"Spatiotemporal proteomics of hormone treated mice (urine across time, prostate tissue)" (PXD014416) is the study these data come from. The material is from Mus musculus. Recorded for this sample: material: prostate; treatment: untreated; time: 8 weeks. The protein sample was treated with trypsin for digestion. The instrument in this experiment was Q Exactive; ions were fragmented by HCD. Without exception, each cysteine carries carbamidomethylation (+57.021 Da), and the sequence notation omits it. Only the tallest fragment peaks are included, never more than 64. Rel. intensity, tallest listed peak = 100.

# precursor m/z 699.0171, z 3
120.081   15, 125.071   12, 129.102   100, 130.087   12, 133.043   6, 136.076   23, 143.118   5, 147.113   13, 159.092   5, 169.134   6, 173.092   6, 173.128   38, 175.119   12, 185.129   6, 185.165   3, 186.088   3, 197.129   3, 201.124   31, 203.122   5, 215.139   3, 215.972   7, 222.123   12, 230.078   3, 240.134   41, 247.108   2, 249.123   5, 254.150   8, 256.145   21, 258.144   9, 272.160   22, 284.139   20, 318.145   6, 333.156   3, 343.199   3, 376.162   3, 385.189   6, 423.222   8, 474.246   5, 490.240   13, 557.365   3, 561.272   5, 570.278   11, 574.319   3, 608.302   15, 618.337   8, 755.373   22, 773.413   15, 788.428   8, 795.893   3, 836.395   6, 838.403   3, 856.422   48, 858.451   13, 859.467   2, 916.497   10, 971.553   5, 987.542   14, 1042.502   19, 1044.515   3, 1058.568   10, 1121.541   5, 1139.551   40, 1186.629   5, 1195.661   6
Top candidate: SLAAYTAACQAAGAAVKPW[+31.9898]R
Est. probability: 90%
Other candidates: none found
PTMs: dioxidation on W19 | Molecular formula: C91H143N27O28S | Theoretical neutral mass: 2094.0317 Da | Precursor mass error: -1.0 ppm | Intensity explained: 28% | Bonds covered: 12 of 19 | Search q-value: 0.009 | Neutral mass: 2094.029 Da | Residues whose order the peaks leave open: S1-L2, Y5-C9, A15-V16, P18-W19
Annotation:
133.04: C(cam) immonium
136.08: Y immonium
159.09: W immonium
173.13: a(2)
175.12: y(1)
201.12: b(2)
254.15: b(3)-H2O
272.16: b(3)
343.20: b(4)
376.16: y(2)-NH3
490.24: y(3)
618.34: y(4)
788.43: y(6)
859.47: y(7)
916.50: y(8)
987.54: y(9)
1058.57: y(10)
1186.63: y(11)